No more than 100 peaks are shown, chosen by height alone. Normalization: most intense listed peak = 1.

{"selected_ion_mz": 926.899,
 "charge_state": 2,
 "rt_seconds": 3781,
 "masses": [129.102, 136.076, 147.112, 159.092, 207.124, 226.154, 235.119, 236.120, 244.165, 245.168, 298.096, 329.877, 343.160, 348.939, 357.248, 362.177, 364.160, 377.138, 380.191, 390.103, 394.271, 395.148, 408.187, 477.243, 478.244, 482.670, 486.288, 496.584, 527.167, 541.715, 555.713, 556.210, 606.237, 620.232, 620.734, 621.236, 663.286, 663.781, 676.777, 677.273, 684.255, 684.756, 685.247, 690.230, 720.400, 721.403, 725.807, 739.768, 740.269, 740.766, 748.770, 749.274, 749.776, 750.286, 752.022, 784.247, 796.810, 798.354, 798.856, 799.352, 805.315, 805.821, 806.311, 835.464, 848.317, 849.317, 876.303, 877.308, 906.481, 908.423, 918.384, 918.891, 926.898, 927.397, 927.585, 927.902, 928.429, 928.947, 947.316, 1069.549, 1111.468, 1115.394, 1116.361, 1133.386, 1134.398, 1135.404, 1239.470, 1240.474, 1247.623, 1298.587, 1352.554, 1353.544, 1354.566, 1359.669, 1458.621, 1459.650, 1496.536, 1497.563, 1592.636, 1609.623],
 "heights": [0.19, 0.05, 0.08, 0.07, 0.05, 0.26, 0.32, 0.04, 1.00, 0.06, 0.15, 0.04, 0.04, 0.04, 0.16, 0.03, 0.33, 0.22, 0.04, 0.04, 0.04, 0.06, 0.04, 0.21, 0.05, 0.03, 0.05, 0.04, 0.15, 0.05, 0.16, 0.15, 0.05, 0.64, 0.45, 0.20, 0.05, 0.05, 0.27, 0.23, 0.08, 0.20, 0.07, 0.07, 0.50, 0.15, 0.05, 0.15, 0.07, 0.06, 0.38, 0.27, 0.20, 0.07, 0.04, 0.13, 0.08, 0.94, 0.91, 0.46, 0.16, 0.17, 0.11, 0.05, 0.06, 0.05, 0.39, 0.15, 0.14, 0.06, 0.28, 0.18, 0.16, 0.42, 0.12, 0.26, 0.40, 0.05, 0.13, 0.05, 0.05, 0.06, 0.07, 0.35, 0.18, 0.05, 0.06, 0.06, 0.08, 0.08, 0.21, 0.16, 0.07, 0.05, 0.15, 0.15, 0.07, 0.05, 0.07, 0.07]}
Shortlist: {"C(+57.02)PHC(+57.02)NDYWPHEIPK": "99%"}
Elemental formula: C82H113N23O23S2 | Theoretical neutral mass: 1851.7821 Da | Bonds covered: 9 of 13 | Protein match: Non-structural maintenance of chromosomes element 1 homolog (NSMCE1, Q8WV22) | Protein positions: 228-241 | Protein's organism: Homo sapiens | Measured neutral mass: 1851.783 Da | Stretches of unproven order: C1-P2, C4-D6, P9-H10
Explained peaks: 147.112 y1+, 244.165 y2+, 357.248 y3+, 486.288 y4+, 720.400 y6+, 906.481 y7+, 1069.549 y8+, 798.354 y12++, 395.148 b3+, 784.247 b6+, 947.316 b7+, 1133.386 b8+, 684.255 b10++, 1496.536 b11+, 748.770 b11++, 1609.623 b12+, 805.315 b12++, 129.102 y1-H2O+, 226.154 y2-H2O+, 377.138 b3-H2O+, 1116.361 b8-NH3+, 739.768 b11-H2O++, 796.810 b12-NH3++, 918.384 precursor-NH3++, 926.898 precursor++, 207.124 PH-CO internal, 235.119 PH internal, 298.096 HC(+57.02) internal, 364.160 PHE internal, 380.191 HEI internal, 390.103 C(+57.02)ND internal, 477.243 PHEI internal, 527.167 HC(+57.02)ND internal, 136.076 immonium Y, 159.092 immonium W, 236.120 PH internal isotope, 245.168 y2+ isotope, 478.244 PHEI internal isotope, 721.403 y6+ isotope, 740.269 b11-H2O++ isotope, 740.766 b11-H2O++ 2nd isotope, 749.274 b11++ isotope, 749.776 b11++ 2nd isotope, 798.856 y12++ isotope, 799.352 y12++ 2nd isotope, 805.821 b12++ isotope, 918.891 precursor-NH3++ isotope, 1134.398 b8+ isotope, 1135.404 b8+ 2nd isotope

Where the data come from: This one is from Homo sapiens. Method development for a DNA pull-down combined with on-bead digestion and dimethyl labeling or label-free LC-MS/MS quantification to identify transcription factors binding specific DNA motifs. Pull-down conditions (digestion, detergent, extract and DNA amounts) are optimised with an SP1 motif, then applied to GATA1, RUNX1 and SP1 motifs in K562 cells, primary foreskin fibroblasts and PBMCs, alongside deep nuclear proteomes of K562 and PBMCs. Proteins were proteolysed with trypsin. Fragment ions were generated by HCD.